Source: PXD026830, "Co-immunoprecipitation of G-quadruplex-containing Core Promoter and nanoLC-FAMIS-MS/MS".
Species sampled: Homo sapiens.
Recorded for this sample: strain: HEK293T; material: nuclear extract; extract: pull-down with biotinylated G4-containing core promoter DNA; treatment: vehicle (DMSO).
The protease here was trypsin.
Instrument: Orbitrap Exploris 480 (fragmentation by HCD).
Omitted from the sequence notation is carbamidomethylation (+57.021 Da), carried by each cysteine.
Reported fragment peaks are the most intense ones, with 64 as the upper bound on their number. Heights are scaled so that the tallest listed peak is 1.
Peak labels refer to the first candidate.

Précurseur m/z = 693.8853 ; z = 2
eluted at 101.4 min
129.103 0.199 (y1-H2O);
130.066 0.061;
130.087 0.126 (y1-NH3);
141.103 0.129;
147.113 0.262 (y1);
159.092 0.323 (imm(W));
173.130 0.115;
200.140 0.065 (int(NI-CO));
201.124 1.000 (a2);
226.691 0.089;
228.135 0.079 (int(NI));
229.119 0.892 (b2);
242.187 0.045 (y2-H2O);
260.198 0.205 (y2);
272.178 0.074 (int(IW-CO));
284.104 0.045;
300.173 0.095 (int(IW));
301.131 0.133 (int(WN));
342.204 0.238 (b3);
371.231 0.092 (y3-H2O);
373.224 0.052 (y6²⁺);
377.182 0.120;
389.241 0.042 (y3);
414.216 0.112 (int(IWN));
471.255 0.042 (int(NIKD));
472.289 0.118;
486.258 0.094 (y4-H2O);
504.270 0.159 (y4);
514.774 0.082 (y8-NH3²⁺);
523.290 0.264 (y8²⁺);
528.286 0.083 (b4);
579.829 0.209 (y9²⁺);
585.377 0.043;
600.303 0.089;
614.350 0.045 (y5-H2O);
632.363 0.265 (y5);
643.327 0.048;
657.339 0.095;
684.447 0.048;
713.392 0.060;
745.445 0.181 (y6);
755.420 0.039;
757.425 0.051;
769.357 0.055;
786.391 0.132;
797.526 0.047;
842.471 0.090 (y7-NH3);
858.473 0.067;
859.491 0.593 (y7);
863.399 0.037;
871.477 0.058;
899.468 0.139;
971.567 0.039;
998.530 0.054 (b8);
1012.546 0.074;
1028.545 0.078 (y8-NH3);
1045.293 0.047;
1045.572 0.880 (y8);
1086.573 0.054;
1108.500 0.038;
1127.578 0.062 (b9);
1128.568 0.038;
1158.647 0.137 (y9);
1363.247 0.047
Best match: DLIWNIKDELK
Reliability: confident, 99%
Modifications: none | Precursor error: +0.4 ppm | Bond coverage: 9 of 10 | Organism: Homo sapiens | Neutral mass: 1385.756 Da | Order not shown by the fragments: D1-L2